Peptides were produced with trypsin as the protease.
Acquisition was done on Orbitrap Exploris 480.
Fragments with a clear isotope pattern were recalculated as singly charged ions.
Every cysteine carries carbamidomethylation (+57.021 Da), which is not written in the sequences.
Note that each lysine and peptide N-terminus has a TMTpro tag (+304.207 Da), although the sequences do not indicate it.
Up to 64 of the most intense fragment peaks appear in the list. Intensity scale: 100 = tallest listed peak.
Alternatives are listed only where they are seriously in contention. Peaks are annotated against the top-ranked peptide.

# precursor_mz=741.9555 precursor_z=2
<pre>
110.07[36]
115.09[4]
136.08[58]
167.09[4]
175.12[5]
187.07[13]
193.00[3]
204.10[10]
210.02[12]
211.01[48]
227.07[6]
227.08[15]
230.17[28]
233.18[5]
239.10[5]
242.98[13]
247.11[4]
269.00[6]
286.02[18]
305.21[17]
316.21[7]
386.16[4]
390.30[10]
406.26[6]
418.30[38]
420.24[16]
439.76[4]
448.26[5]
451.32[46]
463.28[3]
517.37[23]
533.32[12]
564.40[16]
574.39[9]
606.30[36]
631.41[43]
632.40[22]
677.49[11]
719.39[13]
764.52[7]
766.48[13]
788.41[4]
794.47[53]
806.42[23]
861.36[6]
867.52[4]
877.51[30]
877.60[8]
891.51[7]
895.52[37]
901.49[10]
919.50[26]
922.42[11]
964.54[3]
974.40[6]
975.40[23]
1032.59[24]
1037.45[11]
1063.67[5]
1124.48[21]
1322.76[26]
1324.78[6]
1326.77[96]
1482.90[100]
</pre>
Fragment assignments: precursor (1482.90), y1 (451.32), b3 (606.30), b6 (919.50), b7 (1032.59), b5 (806.42), tag ion (305.21), b1 (420.24), y2 (564.40), b4 (719.39), y3 (677.49), b6-H2O (901.49), y5 (877.60), y4 (764.52), a6 (891.51), y7 (1063.67), b5-H2O (788.41), a2 (463.28)
Matches:
1) DADLSLIK [confident, 99%]
Modified residues: only the fixed ones; Molecular formula: C54[13C]14H117N11[15N]4O20; Calculated mass: 1481.8950 Da; Explained intensity: 31%; Bond coverage: 6 of 7; Neutral mass: 1481.896 Da; Residues the ladder does not order: A2-D3